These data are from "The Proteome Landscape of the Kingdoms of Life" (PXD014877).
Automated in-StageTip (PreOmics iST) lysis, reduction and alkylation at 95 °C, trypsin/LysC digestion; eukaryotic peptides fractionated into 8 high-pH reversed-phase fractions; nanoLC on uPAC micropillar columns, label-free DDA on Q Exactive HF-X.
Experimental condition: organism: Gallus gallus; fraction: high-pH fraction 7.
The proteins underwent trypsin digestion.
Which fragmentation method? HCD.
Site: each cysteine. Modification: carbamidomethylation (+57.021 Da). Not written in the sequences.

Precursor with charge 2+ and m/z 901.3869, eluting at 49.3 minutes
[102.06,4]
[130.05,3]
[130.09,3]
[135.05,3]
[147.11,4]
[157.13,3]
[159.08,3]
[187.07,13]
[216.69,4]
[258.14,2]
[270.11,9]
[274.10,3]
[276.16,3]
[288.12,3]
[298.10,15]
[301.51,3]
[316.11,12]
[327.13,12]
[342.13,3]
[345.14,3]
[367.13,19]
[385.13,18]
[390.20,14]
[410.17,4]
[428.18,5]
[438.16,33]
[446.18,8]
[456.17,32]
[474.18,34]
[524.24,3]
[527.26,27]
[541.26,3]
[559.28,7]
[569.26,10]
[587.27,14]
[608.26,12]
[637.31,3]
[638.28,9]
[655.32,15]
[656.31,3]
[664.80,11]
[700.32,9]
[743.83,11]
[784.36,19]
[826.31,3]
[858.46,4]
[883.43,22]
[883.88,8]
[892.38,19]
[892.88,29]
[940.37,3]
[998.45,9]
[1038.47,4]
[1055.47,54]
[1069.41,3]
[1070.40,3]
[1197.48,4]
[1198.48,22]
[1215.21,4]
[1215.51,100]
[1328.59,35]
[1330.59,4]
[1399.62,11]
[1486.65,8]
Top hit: EGESAICGDVEQHNEK, secure
Mods: only the fixed ones; Elemental formula: C71H112N22O31S; Monoisotopic mass: 1800.7585 Da; Precursor mass error: +0.4 ppm; Explained intensity: 80%; Bonds covered: 14 of 15; Protein match: Cytokine receptor-like factor 3 (CRLF3, A0A8V1ADY2); Position in protein: 122-137; Observed mass: 1800.759 Da; Stretches of unproven order: E1-G2
Fragment ions: {"y10": 1215.51, "y9": 1055.47, "y11": 1328.59, "b5": 474.18, "b5-H2O": 456.17, "precursor-NH3++": 892.88, "y4": 527.26, "y10-NH3": 1198.48, "y7": 883.43, "y6": 784.36, "precursor-H2O++": 892.38, "b4-H2O": 385.13, "y5": 655.32, "b3-H2O": 298.10, "y3": 390.20, "b6": 587.27, "b2": 187.07, "b3": 316.11, "y10++": 608.26, "y12": 1399.62, "y11++": 664.80, "y13++": 743.83, "b6-H2O": 569.26, "y5-NH3": 638.28, "y8": 998.45, "y12++": 700.32, "y13": 1486.65, "a6": 559.28, "a1": 102.06, "y1": 147.11, "a3": 288.12, "a2": 159.08, "y5-H2O": 637.31, "y2": 276.16, "int(GESA)": 345.14, "int(GES)": 274.10, "y1-NH3": 130.09, "y2-H2O": 258.14}